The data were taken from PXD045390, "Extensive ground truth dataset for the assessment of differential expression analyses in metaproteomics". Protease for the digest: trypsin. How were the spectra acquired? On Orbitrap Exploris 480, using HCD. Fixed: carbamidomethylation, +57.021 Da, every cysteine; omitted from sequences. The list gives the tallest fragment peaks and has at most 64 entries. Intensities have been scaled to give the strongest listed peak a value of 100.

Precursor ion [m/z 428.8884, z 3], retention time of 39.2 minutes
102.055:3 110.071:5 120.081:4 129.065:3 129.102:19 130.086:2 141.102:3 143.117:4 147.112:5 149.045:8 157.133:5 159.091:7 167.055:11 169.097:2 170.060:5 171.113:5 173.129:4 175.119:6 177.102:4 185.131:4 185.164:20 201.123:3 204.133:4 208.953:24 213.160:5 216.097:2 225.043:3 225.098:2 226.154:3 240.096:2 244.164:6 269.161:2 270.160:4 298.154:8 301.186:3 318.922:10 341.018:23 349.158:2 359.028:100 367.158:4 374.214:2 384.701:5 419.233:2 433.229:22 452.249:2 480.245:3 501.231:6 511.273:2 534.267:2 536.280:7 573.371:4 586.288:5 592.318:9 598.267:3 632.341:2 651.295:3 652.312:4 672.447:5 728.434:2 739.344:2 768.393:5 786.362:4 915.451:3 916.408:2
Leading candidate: LGLSQGAM(+15.99)HGAAR 0.90
Modified residues: oxidation on M8; Error: +2.3 ppm; Intensity explained: 9%; Backbone bonds with an ion: 7 of 12; Order not shown by the fragments: S4-Q5, G6-M8, G10-A12
Ion assignments: 110.071 = imm H | 143.117 = a2 | 171.113 = b2 | 175.119 = y1 | 374.214 = y4 | 501.231 = y10++ | 511.273 = y5 | 586.288 = y12++ | 786.362 = y8